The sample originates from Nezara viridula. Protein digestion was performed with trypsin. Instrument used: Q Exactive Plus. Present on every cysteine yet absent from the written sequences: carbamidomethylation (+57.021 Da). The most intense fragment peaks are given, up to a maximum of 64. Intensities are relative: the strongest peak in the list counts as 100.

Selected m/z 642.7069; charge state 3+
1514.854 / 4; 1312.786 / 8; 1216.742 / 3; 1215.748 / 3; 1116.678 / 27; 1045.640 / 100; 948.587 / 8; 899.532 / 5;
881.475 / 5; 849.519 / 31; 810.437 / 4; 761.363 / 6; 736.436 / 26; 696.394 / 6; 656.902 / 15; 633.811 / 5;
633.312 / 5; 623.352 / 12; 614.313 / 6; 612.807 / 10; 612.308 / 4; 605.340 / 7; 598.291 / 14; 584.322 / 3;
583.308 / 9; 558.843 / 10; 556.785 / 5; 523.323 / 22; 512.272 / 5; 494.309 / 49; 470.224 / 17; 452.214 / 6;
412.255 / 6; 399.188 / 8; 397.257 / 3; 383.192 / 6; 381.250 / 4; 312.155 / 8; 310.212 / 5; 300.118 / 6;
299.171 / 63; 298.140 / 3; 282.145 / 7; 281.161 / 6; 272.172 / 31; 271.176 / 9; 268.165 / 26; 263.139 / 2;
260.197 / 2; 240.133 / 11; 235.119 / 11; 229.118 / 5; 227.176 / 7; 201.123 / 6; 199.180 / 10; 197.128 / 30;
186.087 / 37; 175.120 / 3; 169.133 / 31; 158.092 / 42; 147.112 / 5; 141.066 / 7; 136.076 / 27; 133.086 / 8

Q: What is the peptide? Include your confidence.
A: NALLSDPVAPVLLEPHLK
Assignment confidence: high

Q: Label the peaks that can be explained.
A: y1 at 147.112, a2 at 158.092, internal PV-CO at 169.133, b2 at 186.087, internal PV at 197.128, internal LL-CO at 199.180, internal LS at 201.123, internal LL at 227.176, internal PH at 235.119, y2 at 260.197, internal PVA at 268.165, a3 at 271.176, b3-H2O at 281.161, b3-NH3 at 282.145, b3 at 299.171, internal SDP at 300.118, internal PVL at 310.212, internal DPV at 312.155, internal APVL at 381.250, internal DPVA at 383.192, y3 at 397.257, internal SDPV at 399.188, b4 at 412.255, y4 at 494.309, y9^2 at 523.323, y10^2 at 558.843, y5-H2O at 605.340, b6 at 614.313, y5 at 623.352, y12^2 at 656.902, y6 at 736.436, b8 at 810.437, y7 at 849.519, b9 at 881.475, y8 at 948.587, y9 at 1045.640, y10 at 1116.678, y11 at 1215.748, y11+i at 1216.742, y12 at 1312.786, y14 at 1514.854